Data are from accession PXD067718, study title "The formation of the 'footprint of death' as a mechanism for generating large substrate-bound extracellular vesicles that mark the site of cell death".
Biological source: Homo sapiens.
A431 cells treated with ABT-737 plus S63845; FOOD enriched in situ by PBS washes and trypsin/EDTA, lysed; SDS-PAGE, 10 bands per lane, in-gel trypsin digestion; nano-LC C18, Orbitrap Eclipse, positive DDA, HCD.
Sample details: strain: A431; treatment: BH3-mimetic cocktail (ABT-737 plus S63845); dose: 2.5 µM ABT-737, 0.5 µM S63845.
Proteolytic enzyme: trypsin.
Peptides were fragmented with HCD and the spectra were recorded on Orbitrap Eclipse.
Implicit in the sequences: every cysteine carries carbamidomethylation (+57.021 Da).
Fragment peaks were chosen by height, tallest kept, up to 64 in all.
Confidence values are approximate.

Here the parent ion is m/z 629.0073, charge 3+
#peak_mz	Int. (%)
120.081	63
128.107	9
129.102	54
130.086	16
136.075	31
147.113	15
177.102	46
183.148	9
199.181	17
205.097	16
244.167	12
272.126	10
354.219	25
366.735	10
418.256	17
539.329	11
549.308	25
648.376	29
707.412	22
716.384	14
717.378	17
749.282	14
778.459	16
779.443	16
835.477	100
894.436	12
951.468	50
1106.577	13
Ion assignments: y1 +K (147.113), y5 (549.308), y6 +V (648.376), y8 +DM (894.436), y9 +G (951.468), b4 (539.329), b6 +PA (707.412), b6 2+ (354.219), b7 +A (778.459), b8 +G (835.477), y1-H2O (129.102), y1-NH3 (130.086), a1 (128.107), VGD internal (272.126)
Interpretation: [Acetyl]-LNRLPAAGVGDMVMATVK, highly likely, 85%; other, less likely, 15%
Modifications: acetylation on the N-terminus; Molecular formula: C81H141N23O24S2; Monoisotopic mass: 1883.9961 Da; Intensity explained: 57%; Protein: Large ribosomal subunit protein uL14 (RPL23, P62829); Residues: 49-66; Organism: Homo sapiens